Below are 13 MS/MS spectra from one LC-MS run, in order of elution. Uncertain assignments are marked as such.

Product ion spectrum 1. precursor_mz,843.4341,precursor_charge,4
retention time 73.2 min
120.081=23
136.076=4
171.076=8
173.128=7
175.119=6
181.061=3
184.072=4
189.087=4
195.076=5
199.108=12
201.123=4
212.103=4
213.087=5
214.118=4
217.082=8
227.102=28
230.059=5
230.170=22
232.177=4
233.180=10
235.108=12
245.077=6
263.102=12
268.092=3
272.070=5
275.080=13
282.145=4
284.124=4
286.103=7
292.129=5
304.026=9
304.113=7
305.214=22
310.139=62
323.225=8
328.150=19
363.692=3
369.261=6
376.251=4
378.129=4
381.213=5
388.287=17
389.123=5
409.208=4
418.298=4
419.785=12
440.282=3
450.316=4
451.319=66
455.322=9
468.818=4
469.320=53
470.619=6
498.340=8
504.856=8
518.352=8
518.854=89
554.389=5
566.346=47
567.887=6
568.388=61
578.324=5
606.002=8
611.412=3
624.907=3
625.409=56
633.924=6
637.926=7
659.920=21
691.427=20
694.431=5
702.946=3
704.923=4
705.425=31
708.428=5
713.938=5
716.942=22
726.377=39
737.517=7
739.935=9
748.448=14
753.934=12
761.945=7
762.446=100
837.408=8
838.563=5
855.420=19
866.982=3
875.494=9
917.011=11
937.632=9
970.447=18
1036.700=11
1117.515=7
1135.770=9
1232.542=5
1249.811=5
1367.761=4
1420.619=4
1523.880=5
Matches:
1) (tmtpro)-K(tmtpro)TVVVNC(cam)NPETVSTDFDEC(cam)DK(tmtpro) isolated at M+1	near certain, 99%
Calculated mass: 3368.7050 Da
Interpreted peaks:
762.446,b8++
518.854,b4++
451.319,y1
310.139,int. PET-H2O
568.388,b5++
625.409,b6++
469.320,b3++
566.346,y2
726.377,y3
705.425,b7++
227.102,int. PE
120.081,imm. F
305.214,tag ion
855.420,y4
328.150,int. PET
970.447,y5
275.080,int. NC(cam)
199.108,int. PE-CO
753.934,b8-NH3++
263.102,int. DF
419.785,b2++
235.108,int. DF-CO
917.011,b11-H2O++
1036.700,b4
1135.770,b5
937.632,b3
875.494,b10++
171.076,int. ST-H2O
837.408,y4-H2O
217.082,int. TD
304.113,int. STD
173.128,int. TV-CO
1117.515,y6
286.103,int. STD-H2O
737.517,b1
369.261,b1++
245.077,int. DE
1232.542,y7
1249.811,b6
1523.880,b8
389.123,int. NC(cam)N
838.563,b2
378.129,int. DFD
201.123,int. TV
189.087,int. ST
212.103,int. NP
1420.619,y9
214.118,int. VN
866.982,b10-NH3++
363.692,y3++

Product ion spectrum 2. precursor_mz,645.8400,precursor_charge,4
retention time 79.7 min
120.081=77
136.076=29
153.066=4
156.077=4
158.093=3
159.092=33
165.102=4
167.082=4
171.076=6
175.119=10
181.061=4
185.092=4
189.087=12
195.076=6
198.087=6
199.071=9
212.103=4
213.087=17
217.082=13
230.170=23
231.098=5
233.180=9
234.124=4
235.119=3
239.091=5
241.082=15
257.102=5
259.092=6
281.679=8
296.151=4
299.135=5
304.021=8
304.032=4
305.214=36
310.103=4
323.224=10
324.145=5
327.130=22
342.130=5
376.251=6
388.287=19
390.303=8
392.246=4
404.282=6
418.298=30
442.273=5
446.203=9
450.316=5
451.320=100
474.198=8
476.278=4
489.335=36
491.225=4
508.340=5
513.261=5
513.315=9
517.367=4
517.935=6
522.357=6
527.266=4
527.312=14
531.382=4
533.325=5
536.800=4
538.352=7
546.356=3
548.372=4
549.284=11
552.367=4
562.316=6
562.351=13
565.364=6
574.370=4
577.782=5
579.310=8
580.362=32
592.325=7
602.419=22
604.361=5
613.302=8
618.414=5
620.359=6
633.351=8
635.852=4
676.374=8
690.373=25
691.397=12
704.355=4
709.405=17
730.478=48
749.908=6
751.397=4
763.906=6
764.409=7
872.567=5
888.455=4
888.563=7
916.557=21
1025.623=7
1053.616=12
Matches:
1) (tmtpro)-LALQWHPDNFQSEEEK(tmtpro) isolated at M+1	near certain, 99%
Calculated mass: 2578.3313 Da
Interpreted peaks:
451.320,y1
120.081,imm. F
730.478,b4
489.335,b2
305.214,tag ion
159.092,imm. W
580.362,y2
418.298,b1
690.373,b9++
602.419,b3
327.130,int. PDN
916.557,b5
213.087,int. PD
709.405,y3
241.082,int. EE-H2O
527.312,b6++
217.082,int. SE
562.351,y2-H2O
1053.616,b6
691.397,y3-H2O
189.087,int. SE-CO
199.071,int. SE-H2O
474.198,int. PDNF
390.303,a1
281.679,y2-H2O++
633.351,b8++
888.563,a5
764.409,b10++ 13C
1025.623,a6
763.906,b10++
259.092,int. EE
231.098,int. EE-CO
324.145,int. WH
185.092,int. PD-CO
296.151,int. WH-CO
235.119,int. HP

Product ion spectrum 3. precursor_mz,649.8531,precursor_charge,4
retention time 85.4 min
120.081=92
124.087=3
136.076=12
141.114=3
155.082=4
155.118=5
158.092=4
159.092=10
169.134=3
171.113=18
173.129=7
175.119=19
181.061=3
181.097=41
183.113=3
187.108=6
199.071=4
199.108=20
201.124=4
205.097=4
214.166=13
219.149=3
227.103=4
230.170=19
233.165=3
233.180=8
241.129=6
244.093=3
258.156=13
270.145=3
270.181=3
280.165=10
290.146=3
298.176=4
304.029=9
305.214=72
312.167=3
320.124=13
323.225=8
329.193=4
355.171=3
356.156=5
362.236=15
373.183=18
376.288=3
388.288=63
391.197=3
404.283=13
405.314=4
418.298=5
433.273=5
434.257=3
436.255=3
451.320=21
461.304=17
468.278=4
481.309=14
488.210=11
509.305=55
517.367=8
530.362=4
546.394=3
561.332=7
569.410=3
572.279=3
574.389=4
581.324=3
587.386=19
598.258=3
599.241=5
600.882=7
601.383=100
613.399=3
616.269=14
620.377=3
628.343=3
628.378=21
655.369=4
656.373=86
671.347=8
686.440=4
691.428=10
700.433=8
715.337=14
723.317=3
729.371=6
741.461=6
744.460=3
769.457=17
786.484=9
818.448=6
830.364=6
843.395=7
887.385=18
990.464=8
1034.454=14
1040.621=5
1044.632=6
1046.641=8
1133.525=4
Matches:
1) (tmtpro)-GFFIK(tmtpro)PTVFGNVQDDM(ox)R isolated at M+1	toss-up, 45%
Interpreted peaks:
601.383,b5++
120.081,imm. F
656.373,b3
305.214,tag ion
509.305,b2
628.378,a3
175.119,y1
373.183,y3-CH4SO
769.457,b4
362.236,b1
616.269,y5-CH4SO
481.309,a2
715.337,y6-CH4SO
258.156,y2-CH4SO
488.210,y4-CH4SO
280.165,int. PTV-H2O
691.428,b7-H2O++
700.433,b7++
741.461,b8-NH3++
158.092,y1-NH3
298.176,int. PTV

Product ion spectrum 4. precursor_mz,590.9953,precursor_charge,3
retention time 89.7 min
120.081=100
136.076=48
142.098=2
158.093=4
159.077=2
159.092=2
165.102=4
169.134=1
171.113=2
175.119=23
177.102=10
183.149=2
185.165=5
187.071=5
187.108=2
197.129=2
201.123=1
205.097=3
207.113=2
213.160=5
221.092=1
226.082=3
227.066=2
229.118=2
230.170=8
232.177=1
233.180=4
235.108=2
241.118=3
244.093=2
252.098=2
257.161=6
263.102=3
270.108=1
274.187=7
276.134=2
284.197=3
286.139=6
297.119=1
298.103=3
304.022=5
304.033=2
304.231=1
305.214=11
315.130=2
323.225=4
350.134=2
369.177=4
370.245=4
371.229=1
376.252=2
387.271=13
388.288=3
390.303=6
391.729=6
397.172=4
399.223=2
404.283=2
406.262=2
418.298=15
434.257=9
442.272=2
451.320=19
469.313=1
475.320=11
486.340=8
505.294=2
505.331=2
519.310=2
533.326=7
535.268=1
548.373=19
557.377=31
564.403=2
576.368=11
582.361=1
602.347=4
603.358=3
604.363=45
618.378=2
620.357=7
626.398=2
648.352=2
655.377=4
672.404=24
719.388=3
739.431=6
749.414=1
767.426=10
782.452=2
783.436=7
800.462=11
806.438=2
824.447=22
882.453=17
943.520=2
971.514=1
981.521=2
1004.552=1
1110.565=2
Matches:
1) (tmtpro)-LGEYGFQN(deam)AVLVR	near certain, 99%
Calculated mass: 1769.9637 Da
Interpreted peaks:
120.081,imm. F
136.076,imm. Y
604.363,b3
557.377,y5
672.404,y6
175.119,y1
824.447,b5
418.298,b1
387.271,y3
305.214,tag ion
475.320,b2
576.368,a3
800.462,y7
177.102,int. GF-CO
767.426,b4
486.340,y4
274.187,y2
783.436,y7-NH3
257.161,y2-NH3
390.303,a1
286.139,int. N(deam)AV
739.431,a4
185.165,int. VL-CO
187.071,int. GE
213.160,int. VL
370.245,y3-NH3
655.377,y6-NH3
158.093,y1-NH3
284.197,int. AVL
205.097,int. GF
350.134,int. GEY
943.520,a6
276.134,int. FQ
159.077,int. GE-CO
399.223,int. N(deam)AVL
171.113,int. AV
315.130,int. QN(deam)A
806.438,b5-H2O
244.093,int. QN(deam)
469.313,y4-NH3
221.092,int. YG
1004.552,y9
971.514,b6
749.414,b4-H2O

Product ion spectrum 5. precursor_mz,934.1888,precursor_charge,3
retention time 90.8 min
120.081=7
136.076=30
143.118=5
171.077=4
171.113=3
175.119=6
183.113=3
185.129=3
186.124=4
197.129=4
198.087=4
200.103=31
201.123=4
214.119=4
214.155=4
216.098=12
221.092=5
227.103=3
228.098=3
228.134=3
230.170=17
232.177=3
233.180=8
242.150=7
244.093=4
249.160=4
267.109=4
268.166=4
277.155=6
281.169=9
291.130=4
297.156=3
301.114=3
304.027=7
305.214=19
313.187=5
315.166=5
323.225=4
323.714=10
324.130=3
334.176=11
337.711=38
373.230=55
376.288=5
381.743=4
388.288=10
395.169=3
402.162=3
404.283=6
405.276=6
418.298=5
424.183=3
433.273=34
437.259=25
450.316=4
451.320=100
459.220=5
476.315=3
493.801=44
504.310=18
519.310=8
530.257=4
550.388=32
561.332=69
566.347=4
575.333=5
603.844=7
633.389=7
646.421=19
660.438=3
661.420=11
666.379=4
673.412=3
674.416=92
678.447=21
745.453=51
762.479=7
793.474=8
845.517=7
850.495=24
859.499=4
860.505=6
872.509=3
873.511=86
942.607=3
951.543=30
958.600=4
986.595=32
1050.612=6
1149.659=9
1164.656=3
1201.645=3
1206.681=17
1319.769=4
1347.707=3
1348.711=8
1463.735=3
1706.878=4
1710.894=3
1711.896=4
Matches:
1) (tmtpro)-QAGIAQLYGIAGSTNVTGDQVK(tmtpro) isolated at M+1	near certain, 99%
Calculated mass: 2798.5424 Da
Interpreted peaks:
451.320,y1
674.416,b4
873.511,b6
561.332,b3
745.453,b5
433.273,b1
550.388,y2
986.595,b7
200.103,int. AQ
136.076,imm. Y
951.543,y6
850.495,y5
678.447,y3
305.214,tag ion
646.421,a4
504.310,b2
1206.681,b9
216.098,int. TN
334.176,int. LYG
661.420,y3-NH3
1149.659,b8
793.474,y4
242.150,int. QL
845.517,a6
277.155,int. LY
1050.612,y7
405.276,a1
313.187,int. IAQ
143.118,int. GI-CO
315.166,int. TNV
221.092,int. YG
249.160,int. LY-CO
186.124,int. NV-CO
244.093,int. DQ
958.600,a7
198.087,int. TN-H2O
214.119,int. NV
201.123,int. VT
214.155,int. QL-CO
1319.769,b10
171.113,int. GI
402.162,int. TGDQ
660.438,y3-H2O
297.156,int. TNV-H2O
185.129,int. IA
301.114,int. GDQ
228.134,int. QV
183.113,int. VT-H2O
1164.656,y8
476.315,a2

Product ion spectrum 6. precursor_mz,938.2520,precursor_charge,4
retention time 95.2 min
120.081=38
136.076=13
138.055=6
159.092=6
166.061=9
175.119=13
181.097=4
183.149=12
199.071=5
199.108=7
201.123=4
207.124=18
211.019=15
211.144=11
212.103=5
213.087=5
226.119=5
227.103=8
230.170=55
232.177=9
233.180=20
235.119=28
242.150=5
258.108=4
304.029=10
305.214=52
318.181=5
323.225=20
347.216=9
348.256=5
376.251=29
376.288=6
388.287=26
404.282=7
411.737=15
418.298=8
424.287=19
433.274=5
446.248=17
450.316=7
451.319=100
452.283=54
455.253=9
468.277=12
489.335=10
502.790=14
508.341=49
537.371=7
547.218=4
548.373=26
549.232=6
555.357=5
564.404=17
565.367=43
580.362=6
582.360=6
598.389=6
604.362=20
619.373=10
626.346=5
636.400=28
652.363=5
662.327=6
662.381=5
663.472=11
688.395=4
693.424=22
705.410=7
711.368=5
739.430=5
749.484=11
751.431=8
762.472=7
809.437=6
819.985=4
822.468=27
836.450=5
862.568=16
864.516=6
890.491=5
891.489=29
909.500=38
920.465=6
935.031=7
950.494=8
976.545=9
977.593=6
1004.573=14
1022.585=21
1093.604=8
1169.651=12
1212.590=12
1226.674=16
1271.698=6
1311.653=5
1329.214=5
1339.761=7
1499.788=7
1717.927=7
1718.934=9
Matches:
1) (tmtpro)-FIQESIFGLC(cam)PHM(ox)TEDNK(tmtpro)DLIQGK(tmtpro) isolated at M+1	near certain, 98%
Calculated mass: 3747.9786 Da
Interpreted peaks:
451.319,y1
452.283,b1
305.214,tag ion
508.341,y2
565.367,b2
909.500,b5
120.081,imm. F
891.489,b5-H2O
636.400,y3
235.119,int. PH
822.468,b4
693.424,b3
1022.585,b6
424.287,a1
207.124,int. PH-CO
1226.674,b8
862.568,y5
1004.573,b6-H2O
1169.651,b7
749.484,y4
619.373,y3-NH3
1339.761,b9
537.371,a2
762.472,y8++
935.031,y11++
1499.788,b10
977.593,y6
318.181,int. IFG
242.150,int. IQ
662.381,int. DNK(tmtpro)
258.108,int. QE
201.123,int. SI
819.985,y9++

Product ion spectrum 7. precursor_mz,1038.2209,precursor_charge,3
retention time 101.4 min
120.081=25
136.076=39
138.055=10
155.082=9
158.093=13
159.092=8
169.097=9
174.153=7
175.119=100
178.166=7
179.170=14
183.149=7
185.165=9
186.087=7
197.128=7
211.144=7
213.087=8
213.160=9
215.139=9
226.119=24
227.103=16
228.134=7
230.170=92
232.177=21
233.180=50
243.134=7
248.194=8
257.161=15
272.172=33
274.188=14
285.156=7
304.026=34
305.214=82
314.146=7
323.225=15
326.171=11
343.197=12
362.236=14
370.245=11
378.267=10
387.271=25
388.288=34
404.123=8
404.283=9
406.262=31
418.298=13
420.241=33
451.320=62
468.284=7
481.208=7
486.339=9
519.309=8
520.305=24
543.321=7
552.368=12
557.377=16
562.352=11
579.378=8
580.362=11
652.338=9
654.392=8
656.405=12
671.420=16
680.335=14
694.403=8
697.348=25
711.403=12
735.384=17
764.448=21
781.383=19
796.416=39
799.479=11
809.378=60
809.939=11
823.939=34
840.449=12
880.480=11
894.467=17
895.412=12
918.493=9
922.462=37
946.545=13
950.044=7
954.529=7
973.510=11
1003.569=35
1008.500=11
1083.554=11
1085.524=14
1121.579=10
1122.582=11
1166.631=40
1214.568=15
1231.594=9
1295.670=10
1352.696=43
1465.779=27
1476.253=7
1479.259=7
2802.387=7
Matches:
1) (tmtpro)-TNC(cam)ELYEK(tmtpro)LGEYGFQNAVLVR isolated at M+1	near certain, 99%
Calculated mass: 3110.6356 Da
Interpreted peaks:
175.119,y1
305.214,tag ion
809.378,b4
1352.696,y12
1166.631,y10
136.076,imm. Y
922.462,b5
1003.569,y9
823.939,b8++
406.262,b1
1465.779,y13
387.271,y3
120.081,imm. F
520.305,b2
781.383,a4
894.467,a5
557.377,y5
671.420,y6
257.161,y2-NH3
1214.568,b7
1085.524,b6
274.188,y2
680.335,b3
158.093,y1-NH3
946.545,y8
370.245,y3-NH3
1083.554,b13++
562.352,int. EK(tmtpro)
880.480,b9++
799.479,y7
973.510,b11++
1295.670,y11
378.267,a1
652.338,a3
185.165,int. VL-CO
486.339,y4
213.160,int. VL
215.139,int. EL-CO
404.123,int. NC(cam)E
654.392,y6-NH3
186.087,int. NA
285.156,int. NAV
243.134,int. EL
314.146,int. QNA

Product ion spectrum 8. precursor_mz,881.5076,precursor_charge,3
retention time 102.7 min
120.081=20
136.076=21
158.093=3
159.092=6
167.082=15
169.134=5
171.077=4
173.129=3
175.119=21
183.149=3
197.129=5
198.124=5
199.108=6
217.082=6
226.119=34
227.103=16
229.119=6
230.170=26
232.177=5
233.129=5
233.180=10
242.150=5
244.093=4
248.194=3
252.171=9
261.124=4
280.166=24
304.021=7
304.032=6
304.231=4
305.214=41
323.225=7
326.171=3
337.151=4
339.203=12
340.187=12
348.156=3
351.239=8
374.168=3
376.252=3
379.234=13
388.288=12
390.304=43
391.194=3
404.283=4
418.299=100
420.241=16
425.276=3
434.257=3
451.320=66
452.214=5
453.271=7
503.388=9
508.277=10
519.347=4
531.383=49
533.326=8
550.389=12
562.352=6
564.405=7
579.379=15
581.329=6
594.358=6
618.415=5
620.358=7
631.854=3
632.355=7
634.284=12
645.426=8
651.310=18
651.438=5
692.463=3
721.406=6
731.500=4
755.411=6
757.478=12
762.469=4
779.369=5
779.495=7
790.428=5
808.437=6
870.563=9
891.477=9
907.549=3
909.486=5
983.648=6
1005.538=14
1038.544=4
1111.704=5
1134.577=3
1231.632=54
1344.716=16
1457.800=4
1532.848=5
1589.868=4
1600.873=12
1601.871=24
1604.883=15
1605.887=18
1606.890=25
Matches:
1) (tmtpro)-DISTSTFPEPQLLQSIQK(tmtpro) isolated at M+2	very likely, 85%
Calculated mass: 2639.4667 Da
Interpreted peaks:
451.320,y1
305.214,tag ion
120.081,imm. F
420.241,b1
579.379,y2
891.477,b6-H2O
533.326,b2
779.495,y4
620.358,b3
562.352,y2-NH3
721.406,b4
808.437,b5
909.486,b6
790.428,b5-H2O
1038.544,b7-H2O
762.469,y4-NH3
907.549,y5
692.463,y3

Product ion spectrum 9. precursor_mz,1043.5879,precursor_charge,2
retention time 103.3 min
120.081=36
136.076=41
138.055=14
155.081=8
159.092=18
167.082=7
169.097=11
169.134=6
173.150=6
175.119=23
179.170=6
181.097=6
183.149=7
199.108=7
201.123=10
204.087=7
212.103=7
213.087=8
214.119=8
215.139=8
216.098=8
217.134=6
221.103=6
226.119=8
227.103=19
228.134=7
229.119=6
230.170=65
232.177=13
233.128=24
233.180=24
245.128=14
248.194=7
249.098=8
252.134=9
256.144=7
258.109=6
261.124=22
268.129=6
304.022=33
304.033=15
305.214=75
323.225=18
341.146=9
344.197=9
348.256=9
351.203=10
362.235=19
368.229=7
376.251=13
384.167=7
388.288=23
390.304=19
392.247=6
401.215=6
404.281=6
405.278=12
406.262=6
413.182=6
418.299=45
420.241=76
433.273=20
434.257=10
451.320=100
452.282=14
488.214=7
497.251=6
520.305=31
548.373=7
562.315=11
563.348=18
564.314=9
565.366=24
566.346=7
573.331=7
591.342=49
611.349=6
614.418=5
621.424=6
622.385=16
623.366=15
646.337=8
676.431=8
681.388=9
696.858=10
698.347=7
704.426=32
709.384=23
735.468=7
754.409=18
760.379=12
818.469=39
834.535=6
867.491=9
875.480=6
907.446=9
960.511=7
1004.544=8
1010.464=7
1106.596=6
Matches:
1) (tmtpro)-GASAINWTLIMGDK(tmtpro) isolated at M+1	near certain, 99%
Calculated mass: 2084.1585 Da
Interpreted peaks:
451.320,y1
305.214,tag ion
591.342,b4
818.469,b6
704.426,b5
520.305,b3
433.273,b2
362.235,b1
159.092,imm. W
563.348,a4
754.409,y4
623.366,y3
405.278,a2
867.491,y5
1004.544,b7
676.431,a5
566.346,y2
573.331,b4-H2O
401.215,int. WTL

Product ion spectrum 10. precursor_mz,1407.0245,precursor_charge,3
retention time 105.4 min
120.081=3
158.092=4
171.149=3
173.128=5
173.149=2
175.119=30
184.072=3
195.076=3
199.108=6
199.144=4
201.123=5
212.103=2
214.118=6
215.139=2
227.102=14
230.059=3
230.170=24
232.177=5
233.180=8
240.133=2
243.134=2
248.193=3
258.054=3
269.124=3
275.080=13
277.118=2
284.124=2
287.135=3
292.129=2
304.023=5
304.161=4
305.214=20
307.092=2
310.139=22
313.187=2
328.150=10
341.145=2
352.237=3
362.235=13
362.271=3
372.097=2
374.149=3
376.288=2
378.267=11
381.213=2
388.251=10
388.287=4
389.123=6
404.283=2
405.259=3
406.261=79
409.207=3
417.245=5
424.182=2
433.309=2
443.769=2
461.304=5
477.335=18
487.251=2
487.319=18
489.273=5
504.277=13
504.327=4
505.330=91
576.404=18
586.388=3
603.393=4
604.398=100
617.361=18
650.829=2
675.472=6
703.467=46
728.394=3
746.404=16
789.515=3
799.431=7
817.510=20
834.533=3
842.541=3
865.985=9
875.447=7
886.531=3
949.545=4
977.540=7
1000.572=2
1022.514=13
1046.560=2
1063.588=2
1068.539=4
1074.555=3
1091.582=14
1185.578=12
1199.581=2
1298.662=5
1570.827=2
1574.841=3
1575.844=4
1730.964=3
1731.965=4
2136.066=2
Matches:
1) (tmtpro)-TVVVNC(cam)NPETVSTDFDEC(cam)DK(tmtpro)LYFEELSLER isolated at M+2	near certain, 99%
Calculated mass: 4216.0477 Da
Interpreted peaks:
604.398,b3
505.330,b2
406.261,b1
703.467,b4
175.119,y1
310.139,int. PET-H2O
305.214,tag ion
817.510,b5
617.361,y5
477.335,a2
576.404,a3
487.319,b2-H2O
746.404,y6
1091.582,b7
227.102,int. PE
275.080,int. NC(cam)
504.277,y4
1022.514,y8
1185.578,y9
378.267,a1
328.150,int. PET
865.985,y11++
875.447,y7
977.540,b6
389.123,int. NC(cam)N
675.472,a4
199.108,int. PE-CO
214.118,int. VN
417.245,y3
201.123,int. TV
1298.662,y10
173.128,int. TV-CO
304.161,y2
1731.965,y11 13C
949.545,a6
199.144,int. VV
158.092,y1-NH3
374.149,int. VNC(cam)
1730.964,y11
1074.555,b7-NH3
789.515,a5
586.388,b3-H2O
171.149,int. VV-CO
728.394,y6-H2O
120.081,imm. F
287.135,y2-NH3
313.187,int. VVN
487.251,y4-NH3
212.103,int. NP
1063.588,a7
243.134,int. EL
341.145,int. NPE
215.139,int. EL-CO
277.118,int. FE

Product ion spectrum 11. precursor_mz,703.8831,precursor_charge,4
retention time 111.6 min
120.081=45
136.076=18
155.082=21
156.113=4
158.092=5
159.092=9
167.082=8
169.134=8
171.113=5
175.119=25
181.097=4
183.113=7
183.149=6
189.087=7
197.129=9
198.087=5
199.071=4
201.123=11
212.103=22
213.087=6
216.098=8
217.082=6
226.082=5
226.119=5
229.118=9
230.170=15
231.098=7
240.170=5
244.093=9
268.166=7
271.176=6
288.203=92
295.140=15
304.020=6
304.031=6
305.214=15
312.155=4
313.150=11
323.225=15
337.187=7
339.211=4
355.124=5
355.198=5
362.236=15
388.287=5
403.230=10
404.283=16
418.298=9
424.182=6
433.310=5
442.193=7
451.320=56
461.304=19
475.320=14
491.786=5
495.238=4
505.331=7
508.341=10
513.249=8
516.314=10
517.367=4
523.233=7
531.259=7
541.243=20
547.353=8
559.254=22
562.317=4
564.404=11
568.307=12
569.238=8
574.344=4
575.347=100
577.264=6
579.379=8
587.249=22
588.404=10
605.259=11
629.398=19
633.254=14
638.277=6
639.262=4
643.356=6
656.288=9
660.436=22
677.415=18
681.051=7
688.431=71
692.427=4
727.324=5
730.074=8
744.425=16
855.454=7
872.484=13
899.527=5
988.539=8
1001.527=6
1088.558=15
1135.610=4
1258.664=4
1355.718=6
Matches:
1) (tmtpro)-GVNLPNTEVDLPGLSEQDLLDLR isolated at M+1	near certain, 99%
Calculated mass: 2810.4986 Da
Interpreted peaks:
575.347,b3
288.203,y2
688.431,b4
175.119,y1
660.436,a4
629.398,y5
461.304,b2
744.425,y6
295.140,int. PNT-H2O
305.214,tag ion
1088.558,y9
362.236,b1
872.484,y7
313.150,int. PNT
403.230,y3
516.314,y4
656.288,int. PNTEVD
547.353,a3
268.166,int. LPG
442.193,int. PNTE
855.454,y7-NH3
1001.527,y8
1355.718,y12
271.176,y2-NH3
433.310,a2
899.527,b6
158.092,y1-NH3
355.198,int. PGLS
1258.664,y11

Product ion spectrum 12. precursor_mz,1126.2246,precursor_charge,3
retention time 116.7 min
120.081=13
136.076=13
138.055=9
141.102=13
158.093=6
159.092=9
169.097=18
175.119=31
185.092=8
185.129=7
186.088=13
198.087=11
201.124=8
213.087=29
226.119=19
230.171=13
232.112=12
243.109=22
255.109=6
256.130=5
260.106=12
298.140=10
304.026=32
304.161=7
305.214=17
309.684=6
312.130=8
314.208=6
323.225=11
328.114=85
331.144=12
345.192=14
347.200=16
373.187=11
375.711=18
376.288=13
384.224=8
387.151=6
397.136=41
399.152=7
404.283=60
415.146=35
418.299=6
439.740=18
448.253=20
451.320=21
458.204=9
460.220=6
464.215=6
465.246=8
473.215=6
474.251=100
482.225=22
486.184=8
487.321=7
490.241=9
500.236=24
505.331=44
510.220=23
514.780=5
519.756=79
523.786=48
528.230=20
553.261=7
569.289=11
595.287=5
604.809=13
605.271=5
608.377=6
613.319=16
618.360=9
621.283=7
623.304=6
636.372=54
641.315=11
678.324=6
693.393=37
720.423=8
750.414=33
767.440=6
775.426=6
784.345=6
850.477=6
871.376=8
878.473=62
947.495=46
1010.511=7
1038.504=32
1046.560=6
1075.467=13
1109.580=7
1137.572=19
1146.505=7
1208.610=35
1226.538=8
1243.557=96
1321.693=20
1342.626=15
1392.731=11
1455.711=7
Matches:
1) (tmtpro)-VTMGGQC(cam)VALAPDDSLLVPAGFSYMWER isolated at M+2	near certain, 99%
Calculated mass: 3373.6470 Da
Interpreted peaks:
1243.557,y10
328.114,int. PDD
878.473,b6
404.283,b1
636.372,b3
505.331,b2
693.393,b4
415.146,int. PDDS
1208.610,b9
750.414,b5
1038.504,b7
175.119,y1
243.109,int. GGQ
528.230,int. PDDSL
1321.693,b10
1137.572,b8
226.119,int. PAG
305.214,tag ion
1342.626,y11
120.081,imm. F
376.288,a1
1075.467,y8
136.076,imm. Y
331.144,int. C(cam)VA
373.187,int. PAGF
1392.731,b11
641.315,int. PDDSLL
490.241,y3
159.092,imm. W
618.360,b3-H2O
871.376,y6
1226.538,y10-NH3
399.152,int. APDD
621.283,y4
487.321,b2-H2O
304.161,y2
1455.711,y12
1109.580,a8
1010.511,a7
1146.505,y9
784.345,y5
314.208,int. SLL
473.215,y3-NH3
850.477,a6
460.220,int. PAGFS
158.093,y1-NH3
608.377,a3

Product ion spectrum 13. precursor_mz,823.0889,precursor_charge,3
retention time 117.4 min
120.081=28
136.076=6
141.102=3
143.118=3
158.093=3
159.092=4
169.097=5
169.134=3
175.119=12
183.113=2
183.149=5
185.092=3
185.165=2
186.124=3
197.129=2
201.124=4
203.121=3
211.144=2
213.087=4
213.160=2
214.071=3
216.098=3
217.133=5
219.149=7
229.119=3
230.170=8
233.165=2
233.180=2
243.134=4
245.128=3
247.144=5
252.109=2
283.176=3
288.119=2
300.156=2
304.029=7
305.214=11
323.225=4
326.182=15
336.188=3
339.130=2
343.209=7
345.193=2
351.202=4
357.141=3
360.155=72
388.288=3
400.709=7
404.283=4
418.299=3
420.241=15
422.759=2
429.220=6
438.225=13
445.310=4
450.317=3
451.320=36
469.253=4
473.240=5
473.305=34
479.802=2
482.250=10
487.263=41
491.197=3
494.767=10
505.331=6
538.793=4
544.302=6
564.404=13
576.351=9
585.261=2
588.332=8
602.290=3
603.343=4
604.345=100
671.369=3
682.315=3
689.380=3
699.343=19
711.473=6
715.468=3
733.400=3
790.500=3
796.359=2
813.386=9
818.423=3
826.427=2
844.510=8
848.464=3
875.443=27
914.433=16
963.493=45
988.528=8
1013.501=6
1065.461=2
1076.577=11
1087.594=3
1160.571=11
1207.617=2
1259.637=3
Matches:
1) (tmtpro)-PAMPFDLMVFVTNPDGSPAR isolated at M+1	very likely, 90%
Calculated mass: 2465.2408 Da
Interpreted peaks:
604.345,b3
360.155,int. PFD
963.493,b6
487.263,y5
473.305,b2
120.081,imm. F
699.343,y7
914.433,y9
326.182,y3-NH3
175.119,y1
1160.571,y11
305.214,tag ion
1076.577,b7
576.351,a3
813.386,y8
219.149,int. VF-CO
343.209,y3
1013.501,y10
473.240,int. PFDL
247.144,int. VF
169.097,int. PA
217.133,int. PF-CO
213.087,int. PD
445.310,a2
201.124,int. VT
469.253,y5-H2O
158.093,y1-NH3
245.128,int. PF
1259.637,y12
229.119,int. DL
141.102,int. PA-CO
848.464,b5
682.315,y7-NH3
357.141,int. PDGS
185.092,int. SP
602.290,y6
491.197,int. MPFD
216.098,int. TN
1207.617,b8
796.359,y8-NH3
585.261,y6-NH3
183.113,int. VT-H2O

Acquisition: The analysed material came from Rattus norvegicus. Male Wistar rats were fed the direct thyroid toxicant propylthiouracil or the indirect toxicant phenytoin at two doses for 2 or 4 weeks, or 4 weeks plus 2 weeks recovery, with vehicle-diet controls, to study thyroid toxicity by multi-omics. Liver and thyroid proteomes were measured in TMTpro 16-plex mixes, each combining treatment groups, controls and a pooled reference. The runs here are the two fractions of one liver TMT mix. Recorded for this sample: strain: Wistar (RjHan:WI), male; material: liver; fraction: 2. Protease for the digest: trypsin. MS/MS on Q Exactive HF, fragmentation by HCD.